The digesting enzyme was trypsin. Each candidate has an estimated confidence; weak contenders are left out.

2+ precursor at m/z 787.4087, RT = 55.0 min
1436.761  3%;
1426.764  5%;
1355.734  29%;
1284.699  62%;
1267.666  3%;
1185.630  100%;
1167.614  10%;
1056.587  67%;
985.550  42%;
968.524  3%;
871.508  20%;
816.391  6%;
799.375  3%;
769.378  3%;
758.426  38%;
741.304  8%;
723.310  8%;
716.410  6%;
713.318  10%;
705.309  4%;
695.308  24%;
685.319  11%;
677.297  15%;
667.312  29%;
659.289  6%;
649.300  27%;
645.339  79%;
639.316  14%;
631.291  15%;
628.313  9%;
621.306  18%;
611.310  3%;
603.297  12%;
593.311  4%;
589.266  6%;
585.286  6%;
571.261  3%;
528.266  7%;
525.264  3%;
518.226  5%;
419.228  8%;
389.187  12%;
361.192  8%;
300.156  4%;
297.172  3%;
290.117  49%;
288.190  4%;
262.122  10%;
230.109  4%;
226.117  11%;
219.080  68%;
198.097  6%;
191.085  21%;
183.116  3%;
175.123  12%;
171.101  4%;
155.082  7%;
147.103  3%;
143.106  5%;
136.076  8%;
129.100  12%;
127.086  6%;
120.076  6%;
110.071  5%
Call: M[Oxidation]AAVEANLLPEMLR, 99%
Theoretical neutral mass: 1572.8004 Da; Share of listed intensity explained: 68%; Backbone bonds with an ion: 9 of 13; Residues whose order the peaks leave open: P10-R14
Ion assignments: y10 at 1185.630, y5 at 645.339, b2 at 219.080, y9 at 1056.587, y11 at 1284.699, b3 at 290.117, y8 at 985.550, y6 at 758.426, y12 at 1355.734, a2 at 191.085, y7 at 871.508, b4 at 389.187, b3-64 at 226.117, a3 at 262.122, y10-18 at 1167.614, y5-17 at 628.313, a4 at 361.192, b2-64 at 155.082, b8 at 816.391, b6 at 589.266, y13 at 1426.764, b5 at 518.226, internal AVE at 300.156, y8-17 at 968.524, y11-17 at 1267.666, b6-64 at 525.264, b6-18 at 571.261